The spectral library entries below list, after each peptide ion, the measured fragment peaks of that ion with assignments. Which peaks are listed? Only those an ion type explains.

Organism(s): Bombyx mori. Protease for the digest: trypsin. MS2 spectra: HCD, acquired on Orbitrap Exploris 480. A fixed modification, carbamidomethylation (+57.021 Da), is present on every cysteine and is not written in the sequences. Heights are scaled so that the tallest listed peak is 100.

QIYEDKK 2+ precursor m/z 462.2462
BEGIN PEAKS
101.071 : 4.1 a1+
101.107 : 4.6 immonium K
129.102 : 81.7 y1-H2O+
130.087 : 30.4 y1-NH3+
136.076 : 39.8 immonium Y
147.113 : 100.0 y1+
214.155 : 21.1 a2+
224.140 : 9.6 b2-H2O+
242.150 : 3.5 b2+
257.197 : 4.7 y2-H2O+
275.208 : 27.1 y2+
341.674 : 8.4 y5++
387.203 : 2.7 b3-H2O+
388.188 : 2.9 b3-NH3+
390.236 : 9.6 y3+
408.141 : 6.1 int(YED)
453.240 : 14.1 p-H2O++
453.736 : 18.6 p-NH3++
501.269 : 6.0 y4-H2O+
516.246 : 4.8 b4-H2O+
519.281 : 9.2 y4+
631.273 : 13.2 b5-H2O+
664.332 : 3.7 y5-H2O+
682.343 : 30.3 y5+
759.368 : 4.1 b6-H2O+
795.422 : 3.0 y6+
END PEAKS
Posterior probability: 0.99